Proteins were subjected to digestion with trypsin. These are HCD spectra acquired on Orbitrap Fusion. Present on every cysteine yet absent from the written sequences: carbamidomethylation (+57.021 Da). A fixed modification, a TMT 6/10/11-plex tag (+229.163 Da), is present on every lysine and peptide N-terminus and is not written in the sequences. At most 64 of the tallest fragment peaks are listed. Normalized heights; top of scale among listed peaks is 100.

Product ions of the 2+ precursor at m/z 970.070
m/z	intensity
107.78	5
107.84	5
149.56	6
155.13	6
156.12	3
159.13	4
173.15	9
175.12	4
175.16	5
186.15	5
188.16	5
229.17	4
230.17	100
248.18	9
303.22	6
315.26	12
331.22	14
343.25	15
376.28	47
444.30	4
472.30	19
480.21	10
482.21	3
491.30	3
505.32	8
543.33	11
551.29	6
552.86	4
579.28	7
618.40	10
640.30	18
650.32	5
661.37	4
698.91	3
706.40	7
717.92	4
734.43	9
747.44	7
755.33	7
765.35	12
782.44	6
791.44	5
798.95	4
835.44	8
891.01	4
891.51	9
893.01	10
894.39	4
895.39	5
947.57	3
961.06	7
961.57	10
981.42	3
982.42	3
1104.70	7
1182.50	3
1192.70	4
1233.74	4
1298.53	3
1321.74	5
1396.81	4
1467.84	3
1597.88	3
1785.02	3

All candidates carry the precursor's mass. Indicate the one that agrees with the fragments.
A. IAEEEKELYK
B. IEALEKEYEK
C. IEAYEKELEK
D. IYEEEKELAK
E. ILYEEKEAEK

Best fit: C
b and y ions that find a matching peak: 7 for A, 12 for B, 22 for C, 4 for D and 6 for E.

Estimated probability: 99%
Peaks accounted for: {"whole tag": 230.17, "a1": 315.26, "b1": 343.25, "y1": 376.28, "a2": 444.30, "b2": 472.30, "y2": 505.32, "b3": 543.33, "y5++": 552.86, "y3": 618.40, "b7++": 661.37, "y7++": 698.91, "b4": 706.40, "b8++": 717.92, "y8++": 734.43, "y4": 747.44, "b9++": 782.44, "y9++": 798.95, "b5": 835.44, "prec-H2O++": 961.06, "prec-NH3++": 961.57, "y5": 1104.70, "b6": 1192.70, "y6": 1233.74, "b7": 1321.74, "y7": 1396.81, "y8": 1467.84}